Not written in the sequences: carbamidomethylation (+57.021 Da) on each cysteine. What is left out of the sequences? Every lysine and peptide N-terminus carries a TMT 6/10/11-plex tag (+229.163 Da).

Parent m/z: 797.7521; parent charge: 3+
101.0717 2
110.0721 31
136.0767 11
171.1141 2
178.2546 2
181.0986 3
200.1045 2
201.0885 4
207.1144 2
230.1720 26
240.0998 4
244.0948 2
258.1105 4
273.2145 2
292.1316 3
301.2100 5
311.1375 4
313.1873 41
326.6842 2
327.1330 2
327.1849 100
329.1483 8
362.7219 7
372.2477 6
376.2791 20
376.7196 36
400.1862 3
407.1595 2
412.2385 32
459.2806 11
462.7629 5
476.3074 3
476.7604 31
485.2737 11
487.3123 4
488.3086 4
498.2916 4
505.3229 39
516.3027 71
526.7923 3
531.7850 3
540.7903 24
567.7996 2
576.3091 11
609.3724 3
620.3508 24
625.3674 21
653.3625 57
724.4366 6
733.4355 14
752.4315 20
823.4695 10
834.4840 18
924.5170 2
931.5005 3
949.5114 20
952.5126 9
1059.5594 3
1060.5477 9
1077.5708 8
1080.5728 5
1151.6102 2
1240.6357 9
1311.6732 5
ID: AASGHVAEQAYQDTLDEK (99%)
PTMs: only the fixed ones; Molecular formula: C97[13C]8H165N25[15N]2O36; Calculated mass: 2390.2120 Da; Precursor error: +9.4 ppm; Matched intensity: 90%; Backbone bonds with an ion: 17 of 17; Protein: Hydrogenase (NiFe) small subunit HydA (Dhaf_2743, B8FWF7); Location: 92-109; Organism: Desulfitobacterium hafniense; Measured neutral mass: 2390.234 Da; Specificity: one end was not made by the enzyme; Residues the ladder does not order: none
Matched peaks:
- Imm-Q, 101.0717
- Imm-H, 110.0721
- Imm-Y, 136.0767
- internal VA, 171.1141
- internal QA, 200.1045
- internal AE, 201.0885
- intact tag, 230.1720
- internal EQ-H2O, 240.0998
- internal QD, 244.0948
- internal EQ, 258.1105
- a1, 273.2145
- internal YQ, 292.1316
- b1, 301.2100
- internal AEQ-H2O, 311.1375
- b5^2+, 327.1849
- internal AEQ, 329.1483
- b2, 372.2477
- y1, 376.2791
- b6^2+, 376.7196
- internal AEQA, 400.1862
- internal YQD, 407.1595
- b7^2+, 412.2385
- b3, 459.2806
- b8^2+, 476.7604
- y2-H2O, 487.3123
- a4, 488.3086
- b4-H2O, 498.2916
- y2, 505.3229
- b4, 516.3027
- b9-H2O^2+, 531.7850
- b9^2+, 540.7903
- b10-NH3^2+, 567.7996
- b10^2+, 576.3091
- y3, 620.3508
- a5, 625.3674
- b5, 653.3625
- a6, 724.4366
- y4, 733.4355
- b6, 752.4315
- b7, 823.4695
- y5, 834.4840
- a8, 924.5170
- y6-H2O, 931.5005
- y6, 949.5114
- b8, 952.5126
- y7-H2O, 1059.5594
- y7-NH3, 1060.5477
- y7, 1077.5708
- b9, 1080.5728
- b10, 1151.6102
- y8, 1240.6357
- y9, 1311.6732

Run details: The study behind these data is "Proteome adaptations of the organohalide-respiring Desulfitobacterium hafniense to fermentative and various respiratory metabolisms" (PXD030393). Material from Desulfitobacterium hafniense DCB-2 was analysed. Sample conditions: strain: DCB-2; material: cells; extract: OFF-Gel peptide fraction; fraction: 02. Digestion of the proteins employed trypsin. These are HCD spectra acquired on Orbitrap Fusion Lumos.